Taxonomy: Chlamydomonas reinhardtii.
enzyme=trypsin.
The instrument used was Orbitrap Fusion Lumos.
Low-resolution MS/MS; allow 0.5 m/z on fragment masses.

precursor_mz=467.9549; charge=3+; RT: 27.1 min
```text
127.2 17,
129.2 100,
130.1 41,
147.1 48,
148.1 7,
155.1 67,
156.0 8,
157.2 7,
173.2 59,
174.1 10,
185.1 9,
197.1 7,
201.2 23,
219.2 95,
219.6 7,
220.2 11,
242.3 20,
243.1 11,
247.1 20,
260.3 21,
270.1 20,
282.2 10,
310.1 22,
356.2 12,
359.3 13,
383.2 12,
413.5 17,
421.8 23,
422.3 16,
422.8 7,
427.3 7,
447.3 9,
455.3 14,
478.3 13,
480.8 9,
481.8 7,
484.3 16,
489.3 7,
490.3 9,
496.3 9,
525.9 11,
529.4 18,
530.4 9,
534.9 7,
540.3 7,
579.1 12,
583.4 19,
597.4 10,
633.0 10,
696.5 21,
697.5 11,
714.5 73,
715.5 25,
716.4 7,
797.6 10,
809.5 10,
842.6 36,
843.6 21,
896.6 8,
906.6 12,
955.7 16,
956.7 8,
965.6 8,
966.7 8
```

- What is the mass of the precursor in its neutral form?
  A neutral mass of 1400.843 Da follows from (m/z − 1.00728) × 3.

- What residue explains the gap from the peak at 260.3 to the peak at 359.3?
  The peaks are 99.0 apart, matching valine (V) with residue mass 99.1.

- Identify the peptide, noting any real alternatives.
  M[+15.9949]VSIIKGQGLVIK
Conf.: 99%
Other possibilities: nothing close

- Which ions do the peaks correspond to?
  y1-H2O (129.2), y1 (147.1), a2 (219.2), y2-H2O (242.3), b2 (247.1), y2 (260.3), y3 (359.3), y8 2+ (421.8), b4 (447.3), y9 2+ (478.3), y5 (529.4), y10 2+ (534.9), y7 (714.5), y7 isotope (715.5), y8 (842.6), y8 isotope (843.6), y9 (955.7), y9 isotope (956.7)

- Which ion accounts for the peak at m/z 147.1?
  m/z 147.1 = y1; the last residue (K), charge 1+.

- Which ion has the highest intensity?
  m/z 129.2: y1-H2O, the last residue (K), charge 1+ after loss of water.